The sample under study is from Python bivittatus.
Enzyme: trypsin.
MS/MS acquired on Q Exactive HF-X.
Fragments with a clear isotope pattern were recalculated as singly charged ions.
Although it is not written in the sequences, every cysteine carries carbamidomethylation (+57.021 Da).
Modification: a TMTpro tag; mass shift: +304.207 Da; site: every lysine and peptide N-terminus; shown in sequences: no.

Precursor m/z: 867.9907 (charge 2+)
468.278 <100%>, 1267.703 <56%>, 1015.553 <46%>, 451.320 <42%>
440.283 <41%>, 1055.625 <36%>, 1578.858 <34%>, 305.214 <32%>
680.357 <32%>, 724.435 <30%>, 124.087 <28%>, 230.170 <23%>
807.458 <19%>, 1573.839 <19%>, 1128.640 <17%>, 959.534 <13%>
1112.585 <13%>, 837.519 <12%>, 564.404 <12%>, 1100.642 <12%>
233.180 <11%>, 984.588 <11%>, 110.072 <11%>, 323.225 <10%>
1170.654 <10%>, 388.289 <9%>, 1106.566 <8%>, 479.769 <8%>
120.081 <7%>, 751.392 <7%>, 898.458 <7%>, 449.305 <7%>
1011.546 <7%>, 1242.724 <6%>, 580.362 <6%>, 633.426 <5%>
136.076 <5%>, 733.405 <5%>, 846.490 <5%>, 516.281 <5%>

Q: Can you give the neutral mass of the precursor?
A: 1733.967 Da, obtained as 2 × (m/z − 1.00728).

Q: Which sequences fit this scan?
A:
1. YPN[Deamidated]AFICLK (99%)

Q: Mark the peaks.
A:
- 468.28: b1
- 1267.70: y8
- 451.32: y1
- 440.28: a1
- 1055.63: y6
- 305.21: whole tag
- 680.36: b3
- 724.44: y3
- 837.52: y4
- 564.40: y2
- 984.59: y5
- 1170.65: y7
- 120.08: imm F
- 751.39: b4
- 898.46: b5
- 1011.55: b6
- 136.08: imm Y

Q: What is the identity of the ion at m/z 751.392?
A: Ion: b4. m/z: 751.392. Corresponds to the first 4 residues (YPNA), charge 1+.

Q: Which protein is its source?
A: Mimecan (OGN, A0A9F2N9E9), residues 282 to 290.

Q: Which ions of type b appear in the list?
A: b1, b3, b4, b5 and b6.